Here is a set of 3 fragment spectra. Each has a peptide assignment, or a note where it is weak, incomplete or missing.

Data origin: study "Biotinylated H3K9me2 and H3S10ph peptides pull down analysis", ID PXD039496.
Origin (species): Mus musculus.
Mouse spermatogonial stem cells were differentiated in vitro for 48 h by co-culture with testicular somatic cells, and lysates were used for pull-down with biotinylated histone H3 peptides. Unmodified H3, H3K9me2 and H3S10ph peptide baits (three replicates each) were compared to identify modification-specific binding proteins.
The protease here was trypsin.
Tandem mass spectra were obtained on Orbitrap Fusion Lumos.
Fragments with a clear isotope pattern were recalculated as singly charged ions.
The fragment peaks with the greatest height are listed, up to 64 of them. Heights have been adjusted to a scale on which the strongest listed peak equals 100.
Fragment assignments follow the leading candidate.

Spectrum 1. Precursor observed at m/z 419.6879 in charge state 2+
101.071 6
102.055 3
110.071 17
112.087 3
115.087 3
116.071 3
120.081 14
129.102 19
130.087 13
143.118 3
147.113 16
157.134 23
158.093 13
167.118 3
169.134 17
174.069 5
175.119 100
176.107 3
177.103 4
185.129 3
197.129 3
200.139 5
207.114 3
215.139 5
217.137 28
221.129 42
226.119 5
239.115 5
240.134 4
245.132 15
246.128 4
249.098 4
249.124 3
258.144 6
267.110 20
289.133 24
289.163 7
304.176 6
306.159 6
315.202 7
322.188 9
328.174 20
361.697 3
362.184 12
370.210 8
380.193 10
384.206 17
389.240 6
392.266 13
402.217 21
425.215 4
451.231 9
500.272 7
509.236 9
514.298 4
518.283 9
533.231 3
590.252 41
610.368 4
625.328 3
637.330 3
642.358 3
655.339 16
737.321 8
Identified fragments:
| m/z | ion |
|---|---|
| 175.119 | y1 +R |
| 289.163 | y2 +N |
| 533.231 | y4 +DE |
| 590.252 | y5 +G |
| 737.321 | y6 +F |
| 249.124 | b2 +TF |
| 158.093 | y1-NH3 |
| 221.129 | a2 |
| 102.055 | immonium E |
| 112.087 | immonium R-NH3 |
| 120.081 | immonium F |
Possible peptides:
#1 TFGDENR (high)

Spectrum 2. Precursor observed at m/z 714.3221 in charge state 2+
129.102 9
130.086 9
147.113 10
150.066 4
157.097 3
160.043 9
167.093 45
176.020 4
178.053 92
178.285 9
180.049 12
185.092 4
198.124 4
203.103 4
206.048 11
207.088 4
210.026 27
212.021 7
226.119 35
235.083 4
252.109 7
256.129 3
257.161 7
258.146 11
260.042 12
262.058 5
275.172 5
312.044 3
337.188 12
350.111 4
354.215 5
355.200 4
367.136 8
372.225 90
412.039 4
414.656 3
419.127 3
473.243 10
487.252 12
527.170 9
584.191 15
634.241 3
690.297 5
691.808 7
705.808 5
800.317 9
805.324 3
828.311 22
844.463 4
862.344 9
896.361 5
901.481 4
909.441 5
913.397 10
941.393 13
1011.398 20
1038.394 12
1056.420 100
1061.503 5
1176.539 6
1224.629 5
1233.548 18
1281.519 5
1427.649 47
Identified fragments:
| m/z | ion |
|---|---|
| 147.113 | y1 +K |
| 275.172 | y2 +Q |
| 372.225 | y3 +P |
| 487.252 | y4 +D |
| 844.463 | y7 +PFL |
| 901.481 | y8 +G |
| 1061.503 | y9 +C[+57.0215] |
| 1176.539 | y10 +D |
| 1233.548 | y11 +G |
| 252.109 | b2 +[+57.0215]-HG |
| 367.136 | b3 +D |
| 527.170 | b4 +C[+57.0215] |
| 584.191 | b5 +G |
| 828.311 | b7 +PF |
| 414.656 | b7++ |
| 941.393 | b8 +L |
| 1056.420 | b9 +D |
| 1281.519 | b11 +PQ |
| 129.102 | y1-H2O |
| 130.086 | y1-NH3 |
| 257.161 | y2-H2O |
| 258.146 | y2-NH3 |
| 354.215 | y3-H2O |
| 355.200 | y3-NH3 |
| 167.093 | a1 |
| 800.317 | a7 |
| 913.397 | a8 |
| 705.808 | precursor-NH3++ |
| 198.124 | internal PQ-CO |
| 226.119 | internal PQ |
| 473.243 | internal PFLD |
Possible peptides:
#1 [+57.0215]-HGDC[+57.0215]GPFLDPQK (low)
#2 H[+57.0215]GDC[+57.0215]GPFLDPQK (very low)
Localization is not certain.

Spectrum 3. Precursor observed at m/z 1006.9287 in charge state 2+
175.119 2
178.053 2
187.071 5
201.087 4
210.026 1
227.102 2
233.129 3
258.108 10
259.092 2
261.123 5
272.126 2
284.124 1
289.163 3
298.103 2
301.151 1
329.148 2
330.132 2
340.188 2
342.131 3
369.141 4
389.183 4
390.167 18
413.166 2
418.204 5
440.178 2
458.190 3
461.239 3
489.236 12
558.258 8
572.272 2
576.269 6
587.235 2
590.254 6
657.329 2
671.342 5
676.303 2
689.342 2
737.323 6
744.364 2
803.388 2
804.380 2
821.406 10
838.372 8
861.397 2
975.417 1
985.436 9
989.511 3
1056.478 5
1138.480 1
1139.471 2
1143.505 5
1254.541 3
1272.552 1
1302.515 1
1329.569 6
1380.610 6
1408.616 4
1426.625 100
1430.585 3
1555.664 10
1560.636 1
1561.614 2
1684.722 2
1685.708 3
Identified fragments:
| m/z | ion |
|---|---|
| 175.119 | y1 +R |
| 289.163 | y2 +N |
| 418.204 | y3 +E |
| 590.254 | y5 +GD |
| 737.323 | y6 +F |
| 838.372 | y7 +T |
| 985.436 | y8 +F |
| 1056.478 | y9 +A |
| 1143.505 | y10 +S |
| 1272.552 | y11 +T[+27.9949] |
| 1329.569 | y12 +G |
| 1426.625 | y13 +P |
| 1555.664 | y14 +E |
| 1684.722 | y15 +E |
| 187.071 | b2 +GE |
| 258.108 | b3 +A |
| 329.148 | b4 +A |
| 458.190 | b5 +E |
| 587.235 | b6 +E |
| 1254.541 | y11-H2O |
| 1408.616 | y13-H2O |
| 440.178 | b5-H2O |
| 301.151 | a4 |
| 201.087 | internal EA |
| 227.102 | internal EP |
| 259.092 | internal EE |
| 272.126 | internal EAA |
| 284.124 | internal EPG |
| 330.132 | internal AEE |
| 413.166 | internal EEPG |
Possible peptides:
#1 GEAAEEPGT[+27.9949]SAFTFGDENR (high)